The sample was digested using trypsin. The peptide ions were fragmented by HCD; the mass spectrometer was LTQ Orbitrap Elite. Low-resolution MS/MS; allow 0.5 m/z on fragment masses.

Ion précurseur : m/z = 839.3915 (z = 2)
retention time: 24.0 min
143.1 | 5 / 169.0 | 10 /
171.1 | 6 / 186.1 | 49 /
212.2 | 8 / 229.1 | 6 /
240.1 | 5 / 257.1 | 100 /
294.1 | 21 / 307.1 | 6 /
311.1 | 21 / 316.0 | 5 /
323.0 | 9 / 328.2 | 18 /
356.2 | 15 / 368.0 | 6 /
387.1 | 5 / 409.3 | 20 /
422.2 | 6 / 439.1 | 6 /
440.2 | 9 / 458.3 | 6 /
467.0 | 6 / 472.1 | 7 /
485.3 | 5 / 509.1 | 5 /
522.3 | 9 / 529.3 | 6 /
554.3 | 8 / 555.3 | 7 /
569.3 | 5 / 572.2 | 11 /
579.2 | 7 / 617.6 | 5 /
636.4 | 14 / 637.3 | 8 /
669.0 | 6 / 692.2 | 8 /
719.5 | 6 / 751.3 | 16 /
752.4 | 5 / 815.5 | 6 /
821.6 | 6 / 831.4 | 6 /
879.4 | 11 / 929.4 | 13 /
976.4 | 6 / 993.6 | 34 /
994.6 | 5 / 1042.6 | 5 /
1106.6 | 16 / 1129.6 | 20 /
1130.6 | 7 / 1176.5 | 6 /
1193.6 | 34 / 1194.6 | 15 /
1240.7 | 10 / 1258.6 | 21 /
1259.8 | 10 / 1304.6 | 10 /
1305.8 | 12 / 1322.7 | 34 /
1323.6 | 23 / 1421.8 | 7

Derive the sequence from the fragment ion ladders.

Since the precursor at m/z 839.3915 has charge 2+, its neutral mass is 1676.768 Da.

y ions, from the C-terminus, starting at water plus a proton (19.018):
y2 294.1: +275.1 = possibly F + K/Q, or K/Q + M(+15.99) (order not shown)
y3 409.3: +115.2 = D
y4 522.3: +113.0 = L/I
y5 636.4: +114.1 = N
y6 751.3: +114.9 = D
y7 879.4: +128.1 = K/Q
y8 993.6: +114.2 = N
y9 1106.6: +113.0 = L/I
y10 1193.6: +87.0 = S
y11 1322.7: +129.1 = E
y12 1421.8: +99.1 = V
What remains between the final y ion and the whole peptide (MH+)? 256.0 = tentatively K/Q + K/Q

b ladder, read from the N-terminal end, beginning with a proton (1.007):
b2 186.1: +185.1 = possibly A + N, or G + K/Q (order not shown)
b3 257.1: +71.0 = A
b4 356.2: +99.1 = V
b5 485.3: +129.1 = E
b6 572.2: +86.9 = S
b? 1042.6: +470.4 = a gap (residues unknown)

Result: <gap 185.1>AVESLN(K/Q)DNLD<gap 275.1>, incomplete where a mass is shown. Leu and Ile weigh the same, so both are written L.

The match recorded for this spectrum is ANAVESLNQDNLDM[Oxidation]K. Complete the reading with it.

The gap of 185.1 is AN, calculated 185.080.
The gap of 275.1 is M[Oxidation]K, calculated 275.130.
The peptide's calculated mass is 1676.768 Da.

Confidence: secure
Fragment matches:
ion	m/z
b2-NH3	169.0
b2	186.1
a3	229.1
b3-NH3	240.1
b3	257.1
y2	294.1
a4	328.2
b4	356.2
y3	409.3
y7^2	440.2
b5	485.3
y4	522.3
b6-H2O	554.3
b6	572.2
y5	636.4
y6	751.3
y6+i	752.4
y7	879.4
y8-NH3	976.4
y8	993.6
y8+i	994.6
b10	1042.6
y9	1106.6
y10-NH3	1176.5
y10	1193.6
y10+i	1194.6
y11-H2O	1304.6
y11-NH3	1305.8
y11	1322.7
y11+i	1323.6
y12	1421.8